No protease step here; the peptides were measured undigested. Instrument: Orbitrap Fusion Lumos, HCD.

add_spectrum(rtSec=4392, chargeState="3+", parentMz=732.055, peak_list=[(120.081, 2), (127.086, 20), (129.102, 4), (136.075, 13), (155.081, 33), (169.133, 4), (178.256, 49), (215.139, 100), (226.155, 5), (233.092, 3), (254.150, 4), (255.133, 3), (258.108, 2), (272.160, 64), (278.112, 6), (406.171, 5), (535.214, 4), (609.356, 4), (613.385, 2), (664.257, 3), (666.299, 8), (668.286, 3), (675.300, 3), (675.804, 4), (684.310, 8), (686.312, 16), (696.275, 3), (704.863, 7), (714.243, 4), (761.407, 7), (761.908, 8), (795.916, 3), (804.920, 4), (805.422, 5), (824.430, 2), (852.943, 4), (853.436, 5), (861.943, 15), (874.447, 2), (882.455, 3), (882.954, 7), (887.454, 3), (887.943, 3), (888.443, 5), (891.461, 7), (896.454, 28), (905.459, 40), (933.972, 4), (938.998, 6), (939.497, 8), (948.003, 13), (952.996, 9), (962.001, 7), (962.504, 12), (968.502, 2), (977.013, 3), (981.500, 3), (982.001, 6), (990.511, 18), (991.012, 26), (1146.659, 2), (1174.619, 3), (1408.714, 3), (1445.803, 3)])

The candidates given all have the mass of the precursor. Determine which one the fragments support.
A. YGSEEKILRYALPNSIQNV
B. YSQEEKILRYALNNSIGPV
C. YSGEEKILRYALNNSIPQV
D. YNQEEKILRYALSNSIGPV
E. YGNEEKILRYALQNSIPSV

Option D, YNQEEKILRYALSNSIGPV.

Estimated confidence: very strong, 99%
Fragment annotation: 215.139 y2; 272.160 y3; 278.112 b2; 406.171 b3; 535.214 b4; 664.257 b5; 1174.619 b9; 1408.714 b11; 704.863 b11++; 761.407 b12++; 804.920 b13++; 861.943 b14++; 905.459 b15++; 962.001 b16++; 990.511 b17++; 254.150 y3-H2O; 795.916 b13-H2O++; 852.943 b14-H2O++; 853.436 b14-NH3++; 896.454 b15-H2O++; 952.996 b16-H2O++; 981.500 b17-H2O++; 982.001 b17-NH3++; 127.086 int(GP-CO); 155.081 int(GP); 258.108 int(QE); 136.075 Imm-Y; 761.908 b12++ 13C; 805.422 b13++ 13C; 962.504 b16++ 13C; 991.012 b17++ 13C